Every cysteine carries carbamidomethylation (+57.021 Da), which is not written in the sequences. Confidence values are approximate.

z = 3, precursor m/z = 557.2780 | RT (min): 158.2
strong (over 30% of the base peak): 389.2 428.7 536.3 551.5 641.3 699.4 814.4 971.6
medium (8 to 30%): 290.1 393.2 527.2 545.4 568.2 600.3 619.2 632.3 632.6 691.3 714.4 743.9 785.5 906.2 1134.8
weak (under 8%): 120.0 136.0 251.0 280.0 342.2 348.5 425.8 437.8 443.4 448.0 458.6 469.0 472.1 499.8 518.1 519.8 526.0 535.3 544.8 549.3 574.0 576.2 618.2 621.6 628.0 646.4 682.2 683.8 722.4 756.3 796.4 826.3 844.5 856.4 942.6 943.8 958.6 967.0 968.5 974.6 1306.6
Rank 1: LPEIFNAADYFVDR - confident, 99%
Formula: C78H112N18O23 | Theoretical neutral mass: 1668.8148 Da | Precursor error: -1.6 ppm | Matched intensity: 74% | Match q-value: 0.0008 | Precursor neutral mass: 1668.812 Da | Order not fixed by the main ion series: L1-F5, D13-R14
Fragment assignments:
120.0,imm. F
136.0,imm. Y
290.1,y2
389.2,y3
393.2,b7^2+
428.7,b8^2+
443.4,y7^2+
527.2,y9-NH3^2+ or y9-H2O^2+
536.3,y4
551.5,precursor-H2O^3+
568.2,b10^2+
600.3,b5
632.6,b11-H2O^2+
641.3,b11^2+
691.3,b12^2+
699.4,y5
714.4,b6
785.5,b7
796.4,y6-H2O
814.4,y6
856.4,b8
971.6,b9

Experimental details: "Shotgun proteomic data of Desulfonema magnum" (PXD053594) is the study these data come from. Origin (species): Desulfonema magnum str. Montpellier. Sample conditions: material: cells; medium: benzoate; extract: whole-cell lysate, in-solution tryptic digest (shotgun). enzyme=trypsin. The instrument used was Bruker Daltonics amaZon series. The fragment scans are low resolution (about ±0.5 m/z).